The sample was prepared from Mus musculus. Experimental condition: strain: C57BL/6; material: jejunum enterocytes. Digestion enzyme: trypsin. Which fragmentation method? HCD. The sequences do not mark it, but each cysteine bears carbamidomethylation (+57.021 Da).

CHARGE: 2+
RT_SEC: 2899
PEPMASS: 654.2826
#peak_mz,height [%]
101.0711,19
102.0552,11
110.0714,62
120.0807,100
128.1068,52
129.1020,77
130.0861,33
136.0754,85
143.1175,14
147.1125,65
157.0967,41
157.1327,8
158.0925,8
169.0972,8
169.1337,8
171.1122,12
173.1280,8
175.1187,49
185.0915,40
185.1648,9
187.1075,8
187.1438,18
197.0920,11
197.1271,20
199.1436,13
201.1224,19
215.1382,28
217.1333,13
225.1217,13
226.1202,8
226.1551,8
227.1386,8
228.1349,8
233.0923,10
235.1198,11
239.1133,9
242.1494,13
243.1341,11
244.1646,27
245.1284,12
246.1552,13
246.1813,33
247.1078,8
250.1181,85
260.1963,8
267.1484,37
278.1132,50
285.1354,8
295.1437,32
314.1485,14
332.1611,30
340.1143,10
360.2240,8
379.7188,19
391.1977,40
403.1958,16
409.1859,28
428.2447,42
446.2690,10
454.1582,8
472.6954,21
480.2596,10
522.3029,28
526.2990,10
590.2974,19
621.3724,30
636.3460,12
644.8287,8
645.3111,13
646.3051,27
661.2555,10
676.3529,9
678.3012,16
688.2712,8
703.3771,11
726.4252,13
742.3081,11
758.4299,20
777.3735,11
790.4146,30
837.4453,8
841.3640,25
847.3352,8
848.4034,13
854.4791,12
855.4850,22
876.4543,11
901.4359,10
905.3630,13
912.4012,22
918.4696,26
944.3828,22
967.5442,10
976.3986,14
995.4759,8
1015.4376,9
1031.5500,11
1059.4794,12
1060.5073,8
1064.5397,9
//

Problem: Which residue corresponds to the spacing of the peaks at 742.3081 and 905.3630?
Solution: The difference is 163.0549, which corresponds to tyrosine (Y), residue mass 163.0633.

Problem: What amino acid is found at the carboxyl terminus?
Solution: Residue: arginine (R).

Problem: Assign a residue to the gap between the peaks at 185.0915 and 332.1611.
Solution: It works out to 147.0696, which fits phenylalanine (F) (residue mass 147.0684).

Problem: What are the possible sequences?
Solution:
1. SPFAYCM[Oxidation]M[Oxidation]IR | 99%

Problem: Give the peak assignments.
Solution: 175.1187 (y1) | 742.3081 (y5) | 905.3630 (y6) | 976.3986 (y7) | 185.0915 (b2) | 332.1611 (b3) | 403.1958 (b4) | 158.0925 (y1-NH3) | 678.3012 (y5-CH4SO) | 841.3640 (y6-CH4SO) | 912.4012 (y7-CH4SO) | 314.1485 (b3-H2O) | 157.0967 (a2) | 120.0807 (imm(F)) | 136.0754 (imm(Y))

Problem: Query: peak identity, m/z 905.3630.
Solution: m/z: 905.3630 | Ion: y6 | Description: the last 6 residues (YCMMIR), charge 1+